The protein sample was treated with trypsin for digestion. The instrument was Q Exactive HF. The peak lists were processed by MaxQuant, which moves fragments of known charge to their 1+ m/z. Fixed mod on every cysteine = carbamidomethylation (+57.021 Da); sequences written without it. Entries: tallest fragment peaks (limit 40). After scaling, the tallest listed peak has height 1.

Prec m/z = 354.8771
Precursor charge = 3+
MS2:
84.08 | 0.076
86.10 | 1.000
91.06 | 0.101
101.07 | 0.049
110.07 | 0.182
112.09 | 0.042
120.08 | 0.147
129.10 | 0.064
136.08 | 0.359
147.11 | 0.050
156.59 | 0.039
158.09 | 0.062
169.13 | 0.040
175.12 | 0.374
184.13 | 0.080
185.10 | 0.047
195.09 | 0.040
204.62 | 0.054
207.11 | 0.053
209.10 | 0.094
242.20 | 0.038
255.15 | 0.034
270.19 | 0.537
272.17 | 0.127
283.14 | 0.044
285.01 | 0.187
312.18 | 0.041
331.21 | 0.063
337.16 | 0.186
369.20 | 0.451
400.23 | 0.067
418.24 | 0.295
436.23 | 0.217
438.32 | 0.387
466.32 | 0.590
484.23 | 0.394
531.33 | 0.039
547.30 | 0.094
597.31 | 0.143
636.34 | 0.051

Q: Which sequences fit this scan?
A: RLPVIDGHR, probability 0.99

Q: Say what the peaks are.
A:
ion	m/z
imm L/I	86.10
imm H	110.07
imm R-NH3	112.09
y2²⁺	156.59
y1-NH3	158.09
y1	175.12
b3²⁺	184.13
y3²⁺	185.10
int. GH	195.09
a2	242.20
b2	270.19
y2	312.18
y3	369.20
a4	438.32
b4	466.32
y4	484.23
y5	597.31

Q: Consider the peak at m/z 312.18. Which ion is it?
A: m/z 312.18 = y2; the last 2 residues (HR), charge 1+.

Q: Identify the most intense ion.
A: Peak at m/z 86.10, assigned imm L/I: the immonium ion of leucine or isoleucine.

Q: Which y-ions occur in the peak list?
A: y1, y2, y3, y4 and y5.

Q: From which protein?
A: Hypoxic response protein 1 (hrp1, A0ABY3YTF8), residues 101 to 109.